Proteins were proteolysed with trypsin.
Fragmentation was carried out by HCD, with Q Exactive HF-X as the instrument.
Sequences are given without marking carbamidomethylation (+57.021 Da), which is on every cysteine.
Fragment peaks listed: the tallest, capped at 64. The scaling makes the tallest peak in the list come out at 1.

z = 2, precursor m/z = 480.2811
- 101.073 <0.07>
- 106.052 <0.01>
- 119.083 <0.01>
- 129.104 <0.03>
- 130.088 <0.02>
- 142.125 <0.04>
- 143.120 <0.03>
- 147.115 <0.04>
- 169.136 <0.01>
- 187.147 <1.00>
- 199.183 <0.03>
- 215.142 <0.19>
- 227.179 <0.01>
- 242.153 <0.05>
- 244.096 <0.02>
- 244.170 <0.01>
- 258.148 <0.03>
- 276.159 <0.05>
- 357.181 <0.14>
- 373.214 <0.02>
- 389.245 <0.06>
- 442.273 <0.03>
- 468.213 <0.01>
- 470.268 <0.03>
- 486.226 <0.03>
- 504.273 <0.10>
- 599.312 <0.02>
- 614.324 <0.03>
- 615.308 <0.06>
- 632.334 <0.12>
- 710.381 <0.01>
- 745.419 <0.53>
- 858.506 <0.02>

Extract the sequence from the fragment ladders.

The precursor's neutral mass is 958.548 Da, given m/z 480.2811 and charge 2+.

In the y series, reading runs from the C-terminus and begins at water plus a proton (19.018):
y1 147.115: +128.097 = K
y2 276.159: +129.044 = E
y3 389.245: +113.086 = L/I
y4 504.273: +115.028 = D
y5 632.334: +128.061 = Q
y6 745.419: +113.085 = L/I
y7 858.506: +113.087 = L/I
What remains between the final y ion and the whole peptide (MH+)? 101.05 = T

The spectrum is assigned to TIIQDIEK, calculated mass 958.534 Da. Caveat: nothing in these steps tells L from I.

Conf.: secure, 99%
Annotated peaks:
101.073	imm(Q)
129.104	y1-H2O+
130.088	y1-NH3+
147.115	y1+
187.147	a2+
199.183	internal II-CO
215.142	b2+
227.179	internal II
242.153	internal IQ
244.096	internal QD
258.148	y2-H2O+
276.159	y2+
357.181	internal IQD
373.214	y6++
389.245	y3+
470.268	internal IIQD
486.226	internal QDIE
504.273	y4+
614.324	y5-H2O+
615.308	y5-NH3+
632.334	y5+
745.419	y6+
858.506	y7+